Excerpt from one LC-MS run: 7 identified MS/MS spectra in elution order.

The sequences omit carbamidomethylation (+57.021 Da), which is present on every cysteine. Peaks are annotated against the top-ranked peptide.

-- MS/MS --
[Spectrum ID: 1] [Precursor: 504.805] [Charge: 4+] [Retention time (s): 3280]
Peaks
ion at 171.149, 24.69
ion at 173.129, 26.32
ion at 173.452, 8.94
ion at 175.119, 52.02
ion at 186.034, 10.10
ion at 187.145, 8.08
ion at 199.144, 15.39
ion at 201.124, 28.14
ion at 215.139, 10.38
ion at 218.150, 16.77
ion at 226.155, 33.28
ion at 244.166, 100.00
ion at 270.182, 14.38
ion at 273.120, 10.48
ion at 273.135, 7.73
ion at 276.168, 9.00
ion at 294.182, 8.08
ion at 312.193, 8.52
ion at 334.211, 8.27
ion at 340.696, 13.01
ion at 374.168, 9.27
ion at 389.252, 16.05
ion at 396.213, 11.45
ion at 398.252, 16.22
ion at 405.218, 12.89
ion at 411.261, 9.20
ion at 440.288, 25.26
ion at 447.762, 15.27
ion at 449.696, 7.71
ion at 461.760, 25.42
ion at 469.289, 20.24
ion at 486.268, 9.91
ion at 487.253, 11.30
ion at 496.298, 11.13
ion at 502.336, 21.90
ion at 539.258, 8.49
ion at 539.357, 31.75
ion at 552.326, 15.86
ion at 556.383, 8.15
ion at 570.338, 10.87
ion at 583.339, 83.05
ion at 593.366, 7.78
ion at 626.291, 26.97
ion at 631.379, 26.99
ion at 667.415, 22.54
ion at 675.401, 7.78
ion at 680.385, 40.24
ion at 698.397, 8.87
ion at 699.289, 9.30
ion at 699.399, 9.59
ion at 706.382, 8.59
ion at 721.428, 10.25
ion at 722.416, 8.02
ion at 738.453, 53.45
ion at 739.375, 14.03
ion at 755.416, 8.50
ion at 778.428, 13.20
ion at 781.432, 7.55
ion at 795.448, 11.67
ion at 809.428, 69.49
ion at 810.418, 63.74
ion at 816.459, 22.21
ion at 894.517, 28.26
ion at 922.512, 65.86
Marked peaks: b2 = 226.155, y2 = 244.166, b5^2 = 270.182, int(PTI-H2O) = 294.182, int(PTI) = 312.193, b6^2 = 334.211, int(PTIV) = 411.261, b4 = 440.288, int(RKPS) = 469.289, int(PNRK) = 496.298, b5 = 539.357, y10^2 = 583.339, b6 = 667.415, y12^2 = 675.401, int(PNRKPS) = 680.385, b7-NH3 = 721.428, b7 = 738.453
Best hit: KPTIVQAIPNRKPSEIPK
How sure: 90%
Monoisotopic mass: 2015.1891 Da

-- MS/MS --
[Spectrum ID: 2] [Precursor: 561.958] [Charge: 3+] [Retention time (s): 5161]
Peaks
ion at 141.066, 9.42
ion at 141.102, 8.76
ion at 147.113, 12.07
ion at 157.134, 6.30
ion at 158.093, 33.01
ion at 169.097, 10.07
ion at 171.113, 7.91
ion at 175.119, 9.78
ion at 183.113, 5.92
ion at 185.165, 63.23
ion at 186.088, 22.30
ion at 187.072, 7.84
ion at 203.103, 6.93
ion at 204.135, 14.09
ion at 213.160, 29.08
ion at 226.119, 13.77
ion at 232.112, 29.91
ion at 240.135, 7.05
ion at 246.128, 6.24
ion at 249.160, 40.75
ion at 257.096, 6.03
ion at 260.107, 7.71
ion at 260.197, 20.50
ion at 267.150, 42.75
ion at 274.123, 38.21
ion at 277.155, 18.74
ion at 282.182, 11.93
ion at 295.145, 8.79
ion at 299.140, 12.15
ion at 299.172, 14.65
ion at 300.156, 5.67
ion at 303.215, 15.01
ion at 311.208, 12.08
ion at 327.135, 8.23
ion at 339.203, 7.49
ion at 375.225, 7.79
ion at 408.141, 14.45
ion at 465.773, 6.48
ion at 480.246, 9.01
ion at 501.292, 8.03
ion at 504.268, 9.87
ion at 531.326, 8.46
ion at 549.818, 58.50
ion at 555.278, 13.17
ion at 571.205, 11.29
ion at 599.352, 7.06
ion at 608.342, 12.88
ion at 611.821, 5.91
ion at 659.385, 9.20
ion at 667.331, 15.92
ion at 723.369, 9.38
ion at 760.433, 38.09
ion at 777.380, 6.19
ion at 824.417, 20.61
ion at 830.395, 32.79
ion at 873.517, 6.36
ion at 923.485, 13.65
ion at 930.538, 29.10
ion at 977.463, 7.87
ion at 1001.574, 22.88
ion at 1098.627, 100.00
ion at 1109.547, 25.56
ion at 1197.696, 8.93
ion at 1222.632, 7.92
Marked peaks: y1 = 147.113, a2 = 158.093, b2 = 186.088, y2 = 204.135, y4-NH3^2 = 232.112, b3 = 299.172, int(LGE) = 300.156, y4 = 480.246, y10^2 = 555.278, y5 = 608.342, y11^2 = 611.821, y6 = 723.369, y7 = 824.417, y8 = 923.485, y10 = 1109.547, y11 = 1222.632
Best hit: NAIYLGEVTDKFEGK
How sure: 99%
Monoisotopic mass: 1682.8516 Da
Likely co-fragmented peptide: VIICVPAGITQVEKR/3 at m/z 561.66, with y1 = 175.119, b2 = 213.160, y2 = 303.215, y4 = 531.326, y5 = 659.385, y6 = 760.433, y7 = 873.517, y8 = 930.538, y9 = 1001.574, y10 = 1098.627, y11 = 1197.696

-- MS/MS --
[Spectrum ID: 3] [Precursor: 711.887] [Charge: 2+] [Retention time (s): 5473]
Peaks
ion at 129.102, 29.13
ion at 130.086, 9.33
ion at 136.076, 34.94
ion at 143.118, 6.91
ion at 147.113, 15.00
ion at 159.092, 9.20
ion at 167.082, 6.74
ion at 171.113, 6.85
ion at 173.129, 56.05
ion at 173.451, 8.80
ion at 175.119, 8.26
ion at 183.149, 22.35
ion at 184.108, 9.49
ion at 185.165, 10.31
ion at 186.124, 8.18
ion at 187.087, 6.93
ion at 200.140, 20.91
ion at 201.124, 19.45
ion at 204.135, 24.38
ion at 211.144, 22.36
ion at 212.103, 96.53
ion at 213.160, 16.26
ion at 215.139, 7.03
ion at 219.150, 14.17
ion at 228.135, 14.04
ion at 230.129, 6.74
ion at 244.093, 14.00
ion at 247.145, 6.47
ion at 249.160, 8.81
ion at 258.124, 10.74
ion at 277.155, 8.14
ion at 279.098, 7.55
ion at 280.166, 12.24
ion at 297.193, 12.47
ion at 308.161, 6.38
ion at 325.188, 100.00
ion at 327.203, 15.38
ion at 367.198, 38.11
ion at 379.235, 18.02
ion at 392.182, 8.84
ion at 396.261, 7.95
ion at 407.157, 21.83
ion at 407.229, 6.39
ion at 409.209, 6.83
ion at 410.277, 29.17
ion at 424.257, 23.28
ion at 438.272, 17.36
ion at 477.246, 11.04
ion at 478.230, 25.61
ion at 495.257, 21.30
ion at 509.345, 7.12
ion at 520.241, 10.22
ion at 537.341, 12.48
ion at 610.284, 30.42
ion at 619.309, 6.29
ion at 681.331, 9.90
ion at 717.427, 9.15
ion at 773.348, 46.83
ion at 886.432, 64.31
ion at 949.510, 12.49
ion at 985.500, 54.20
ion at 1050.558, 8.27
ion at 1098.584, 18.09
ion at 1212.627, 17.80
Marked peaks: y1-H2O = 129.102, y1-NH3 = 130.086, imm(Y) = 136.076, y1 = 147.113, a2 = 183.149, int(PN-CO) = 184.108, int(IV-CO) = 185.165, y2-H2O = 186.124, int(NI-CO) = 200.140, y2 = 204.135, b2 = 211.144, int(PN) = 212.103, int(IV) = 213.160, int(NI) = 228.135, int(DQ) = 244.093, int(LY-CO) = 249.160, int(LY) = 277.155, int(YD) = 279.098, a3 = 297.193, b3-NH3 = 308.161, b3 = 325.188, int(NIV) = 327.203, y3 = 367.198, int(LYD) = 392.182, int(YDQ) = 407.157, a4 = 410.277, int(PNIV) = 424.257, b4 = 438.272, y4-H2O = 477.246, y4-NH3 = 478.230, y4 = 495.257, a5 = 509.345, int(LYDQ) = 520.241, b5 = 537.341, y5 = 610.284, y6 = 773.348, y7 = 886.432, y8 = 985.500, y9 = 1098.584, y10 = 1212.627
Best hit: LPNIVLYDQYGK
How sure: 99%
Monoisotopic mass: 1421.7555 Da

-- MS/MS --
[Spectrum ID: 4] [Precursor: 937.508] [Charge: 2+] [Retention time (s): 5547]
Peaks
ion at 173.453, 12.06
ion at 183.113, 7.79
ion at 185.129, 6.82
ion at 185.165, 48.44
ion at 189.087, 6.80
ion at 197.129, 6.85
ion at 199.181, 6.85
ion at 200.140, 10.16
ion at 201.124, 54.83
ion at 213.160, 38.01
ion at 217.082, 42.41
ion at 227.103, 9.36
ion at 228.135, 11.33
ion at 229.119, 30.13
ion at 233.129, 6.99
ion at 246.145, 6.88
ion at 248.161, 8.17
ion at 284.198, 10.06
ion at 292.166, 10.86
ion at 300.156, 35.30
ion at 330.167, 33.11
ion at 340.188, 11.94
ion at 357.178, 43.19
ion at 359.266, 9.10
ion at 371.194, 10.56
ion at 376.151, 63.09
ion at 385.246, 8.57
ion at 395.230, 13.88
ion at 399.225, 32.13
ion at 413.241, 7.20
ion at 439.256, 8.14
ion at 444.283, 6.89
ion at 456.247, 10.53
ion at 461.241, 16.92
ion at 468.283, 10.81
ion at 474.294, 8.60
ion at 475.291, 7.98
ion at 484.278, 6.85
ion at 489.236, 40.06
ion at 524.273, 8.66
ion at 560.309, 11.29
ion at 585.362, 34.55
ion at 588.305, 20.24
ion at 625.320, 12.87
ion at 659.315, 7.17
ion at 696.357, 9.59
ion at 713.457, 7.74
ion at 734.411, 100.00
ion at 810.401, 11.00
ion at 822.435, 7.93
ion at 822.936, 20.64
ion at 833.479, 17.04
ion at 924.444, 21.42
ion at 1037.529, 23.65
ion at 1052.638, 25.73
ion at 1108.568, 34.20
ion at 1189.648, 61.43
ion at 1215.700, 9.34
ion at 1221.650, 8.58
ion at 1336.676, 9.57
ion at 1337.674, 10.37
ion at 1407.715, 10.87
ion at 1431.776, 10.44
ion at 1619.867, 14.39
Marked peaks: a2 = 189.087, b2 = 217.082, b3 = 330.167, y5 = 585.362, y6 = 713.457, y9 = 1052.638, y10 = 1215.700, y12 = 1431.776
Best hit: SEILSEYPELKPVLEK
How sure: 90%
Monoisotopic mass: 1873.0084 Da

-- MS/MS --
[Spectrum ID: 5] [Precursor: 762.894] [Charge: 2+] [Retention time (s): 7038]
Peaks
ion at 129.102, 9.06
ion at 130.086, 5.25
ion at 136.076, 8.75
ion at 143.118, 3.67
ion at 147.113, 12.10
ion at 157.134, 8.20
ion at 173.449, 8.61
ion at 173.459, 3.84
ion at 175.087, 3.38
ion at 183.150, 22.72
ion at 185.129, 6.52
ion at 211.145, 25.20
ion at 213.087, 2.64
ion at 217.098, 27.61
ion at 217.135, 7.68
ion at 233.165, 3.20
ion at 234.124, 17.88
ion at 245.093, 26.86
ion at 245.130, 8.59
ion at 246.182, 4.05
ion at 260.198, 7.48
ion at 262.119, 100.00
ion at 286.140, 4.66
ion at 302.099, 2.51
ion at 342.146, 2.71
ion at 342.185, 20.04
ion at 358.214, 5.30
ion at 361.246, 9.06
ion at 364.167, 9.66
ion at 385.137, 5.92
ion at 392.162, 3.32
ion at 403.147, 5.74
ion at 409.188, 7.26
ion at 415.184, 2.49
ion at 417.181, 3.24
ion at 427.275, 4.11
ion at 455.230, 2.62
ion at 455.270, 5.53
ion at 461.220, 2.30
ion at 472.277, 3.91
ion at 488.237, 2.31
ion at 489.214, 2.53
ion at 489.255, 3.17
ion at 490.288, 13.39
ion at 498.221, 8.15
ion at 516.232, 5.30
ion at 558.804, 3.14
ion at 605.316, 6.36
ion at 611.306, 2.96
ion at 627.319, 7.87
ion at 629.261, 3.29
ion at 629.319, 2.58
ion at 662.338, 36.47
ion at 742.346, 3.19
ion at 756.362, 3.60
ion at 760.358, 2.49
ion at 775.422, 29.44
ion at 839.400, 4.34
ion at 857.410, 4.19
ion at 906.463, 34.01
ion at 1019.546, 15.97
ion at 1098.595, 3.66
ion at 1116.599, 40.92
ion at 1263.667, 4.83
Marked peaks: y1-H2O = 129.102, y1-NH3 = 130.086, y1 = 147.113, int(PL-CO) = 183.150, int(PL) = 211.145, int(FP-CO) = 217.135, a2 = 234.124, b2-NH3 = 245.093, int(FP) = 245.130, y2 = 260.198, b2 = 262.119, int(IGD) = 286.140, int(GDE) = 302.099, int(PLM) = 342.185, int(FPL) = 358.214, y3 = 361.246, b3-NH3 = 392.162, int(GDET) = 403.147, b3 = 409.188, int(IGDE) = 415.184, int(MIGD) = 417.181, int(PLMI) = 455.270, y4-H2O = 472.277, b4-NH3 = 489.214, int(FPLM) = 489.255, y4 = 490.288, y10^2 = 558.804, y5 = 605.316, int(PLMIGD) = 627.319, y6 = 662.338, y7 = 775.422, y8 = 906.463, y9 = 1019.546, y10-H2O = 1098.595, y10 = 1116.599, y11 = 1263.667
Best hit: FNFPLMIGDETLK
How sure: 99%
Monoisotopic mass: 1523.7694 Da

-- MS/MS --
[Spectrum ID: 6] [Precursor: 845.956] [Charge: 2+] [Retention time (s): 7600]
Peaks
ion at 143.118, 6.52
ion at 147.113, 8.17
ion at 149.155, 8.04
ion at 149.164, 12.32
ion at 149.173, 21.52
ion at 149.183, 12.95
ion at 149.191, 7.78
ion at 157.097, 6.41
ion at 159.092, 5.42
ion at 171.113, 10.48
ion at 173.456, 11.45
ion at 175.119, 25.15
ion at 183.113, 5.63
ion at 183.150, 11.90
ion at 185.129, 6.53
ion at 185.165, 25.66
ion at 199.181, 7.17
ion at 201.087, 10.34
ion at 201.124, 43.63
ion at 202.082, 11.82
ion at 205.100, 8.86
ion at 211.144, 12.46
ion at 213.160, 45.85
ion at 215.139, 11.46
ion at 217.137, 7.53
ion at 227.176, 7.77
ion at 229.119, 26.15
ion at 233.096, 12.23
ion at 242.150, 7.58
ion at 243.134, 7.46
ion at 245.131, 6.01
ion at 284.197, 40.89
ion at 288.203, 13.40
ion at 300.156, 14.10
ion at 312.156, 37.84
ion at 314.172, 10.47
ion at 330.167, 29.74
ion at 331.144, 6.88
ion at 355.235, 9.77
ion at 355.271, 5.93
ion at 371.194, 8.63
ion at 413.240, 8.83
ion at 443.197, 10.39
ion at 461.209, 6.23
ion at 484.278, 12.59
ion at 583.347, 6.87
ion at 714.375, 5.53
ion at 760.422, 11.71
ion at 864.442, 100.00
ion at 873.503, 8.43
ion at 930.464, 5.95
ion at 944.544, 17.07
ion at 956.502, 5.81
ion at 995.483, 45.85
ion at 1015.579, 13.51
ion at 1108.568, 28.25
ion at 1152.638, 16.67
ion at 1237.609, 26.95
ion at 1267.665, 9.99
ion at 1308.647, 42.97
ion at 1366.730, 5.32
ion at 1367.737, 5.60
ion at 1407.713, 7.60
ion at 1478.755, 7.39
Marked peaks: int(AV-CO) = 143.118, int(AV) = 171.113, y1 = 175.119, int(LA) = 185.129, a2 = 185.165, int(AE) = 201.087, int(SGG) = 202.082, b2 = 213.160, int(EL-CO) = 215.139, int(LM-CO) = 217.137, int(AVA) = 242.150, int(EL) = 243.134, int(LM) = 245.131, b3 = 284.197, int(VAE) = 300.156, int(AEL) = 314.172, int(LAVA) = 355.235, int(AVAE) = 371.194, int(VAEL) = 413.240, b6 = 583.347, y8 = 864.442, y9 = 995.483, y10 = 1108.568, y11 = 1237.609, y12 = 1308.647, b14-H2O = 1367.737, y13 = 1407.713, y14 = 1478.755
Best hit: VLAVAELMPFSGGLMR
How sure: 99%
Monoisotopic mass: 1689.8946 Da

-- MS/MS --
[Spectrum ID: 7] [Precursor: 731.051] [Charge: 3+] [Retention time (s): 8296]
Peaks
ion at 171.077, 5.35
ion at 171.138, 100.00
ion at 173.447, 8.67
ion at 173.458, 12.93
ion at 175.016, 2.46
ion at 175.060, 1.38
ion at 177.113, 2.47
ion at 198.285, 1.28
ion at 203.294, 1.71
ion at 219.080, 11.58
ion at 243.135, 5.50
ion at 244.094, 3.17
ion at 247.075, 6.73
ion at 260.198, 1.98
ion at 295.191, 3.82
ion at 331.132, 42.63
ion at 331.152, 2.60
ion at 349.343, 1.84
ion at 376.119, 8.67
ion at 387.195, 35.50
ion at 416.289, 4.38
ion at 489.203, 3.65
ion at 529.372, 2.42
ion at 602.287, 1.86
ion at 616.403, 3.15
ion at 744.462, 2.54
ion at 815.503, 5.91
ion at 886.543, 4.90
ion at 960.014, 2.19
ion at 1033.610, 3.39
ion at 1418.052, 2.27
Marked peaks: a2 = 219.080, b2 = 247.075, y2 = 260.198, b3 = 376.119, y4 = 416.289, b4 = 489.203, y5 = 529.372, b5 = 602.287, y6 = 616.403, y7 = 744.462, y8 = 815.503, y9 = 886.543, y10 = 1033.610
Best hit: DMELIELNEAFAAQSLGVIK
How sure: 99%
Monoisotopic mass: 2190.1242 Da

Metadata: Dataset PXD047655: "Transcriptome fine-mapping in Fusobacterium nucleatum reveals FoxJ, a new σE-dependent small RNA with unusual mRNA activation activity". The sample material stems from Fusobacterium nucleatum subsp. nucleatum ATCC 23726. Proteins were digested with trypsin. Tandem mass spectra were obtained on Orbitrap Fusion by means of HCD fragmentation.